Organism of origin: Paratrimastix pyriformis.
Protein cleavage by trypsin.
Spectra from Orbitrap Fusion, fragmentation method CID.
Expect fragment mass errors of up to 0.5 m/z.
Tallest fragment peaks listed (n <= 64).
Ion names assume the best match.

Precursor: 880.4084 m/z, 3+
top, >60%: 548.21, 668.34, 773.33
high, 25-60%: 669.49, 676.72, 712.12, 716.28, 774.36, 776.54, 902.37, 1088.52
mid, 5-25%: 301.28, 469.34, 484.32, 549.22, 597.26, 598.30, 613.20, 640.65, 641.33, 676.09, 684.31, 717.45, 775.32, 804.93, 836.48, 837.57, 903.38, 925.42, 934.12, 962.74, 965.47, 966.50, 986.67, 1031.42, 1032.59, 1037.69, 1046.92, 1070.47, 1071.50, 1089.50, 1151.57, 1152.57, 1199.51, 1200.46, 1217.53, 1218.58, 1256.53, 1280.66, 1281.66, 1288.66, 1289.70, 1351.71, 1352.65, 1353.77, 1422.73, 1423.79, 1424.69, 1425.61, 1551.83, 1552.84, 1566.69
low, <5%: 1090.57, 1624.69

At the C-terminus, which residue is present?
Residue: arginine (R).

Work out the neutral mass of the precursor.
In daltons, 2638.203, from (m/z − 1.00728) × 3.

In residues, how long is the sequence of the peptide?
25 residues.

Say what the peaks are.
548.21 (y4), 716.28 (y6), 773.33 (y7), 902.37 (y8), 1031.42 (y9), 1088.52 (y10), 1217.53 (y11), 1288.66 (y12), 986.67 (y19^2), 469.34 (b3), 597.26 (b5), 668.34 (b6), 836.48 (b8), 965.47 (b9), 1151.57 (b11), 1280.66 (b12), 640.65 (b12^2), 1351.71 (b13), 676.72 (b13^2), 1422.73 (b14), 712.12 (b14^2), 1551.83 (b15), 776.54 (b15^2), 804.93 (b16^2), 934.12 (b18^2), 962.74 (b19^2), 1046.92 (b21^2), 1070.47 (y10-H2O), 1199.51 (y11-H2O), 1037.69 (b21-H2O^2), 301.28 (b1 or y5-H2O^2), 549.22 (y4 M+1), 598.30 (b5 M+1), 669.49 (b6 M+1), 717.45 (y6 M+1), 774.36 (y7 M+1), 837.57 (b8 M+1), 903.38 (y8 M+1), 1089.50 (y10 M+1), 1218.58 (y11 M+1), 1281.66 (b12 M+1), 1289.70 (y12 M+1), 1352.65 (b13 M+1), 1423.79 (b14 M+1), 1552.84 (b15 M+1)

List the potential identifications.
(+229.16)-APAGAAPAEGEEAAEGEEGPAPM(+15.99)ER
Match probability: 99%
Other candidates: none

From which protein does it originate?
Ribosome production factor 2 homolog (PAPYR_3251, A0ABQ8UQP0), residues 330 to 354.

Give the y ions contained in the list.
y4, y6, y7, y8, y9, y10, y11, y12 and y19.

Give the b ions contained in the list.
b3, b5, b6, b8, b9, b11, b12, b13, b14, b15, b16, b18, b19 and b21.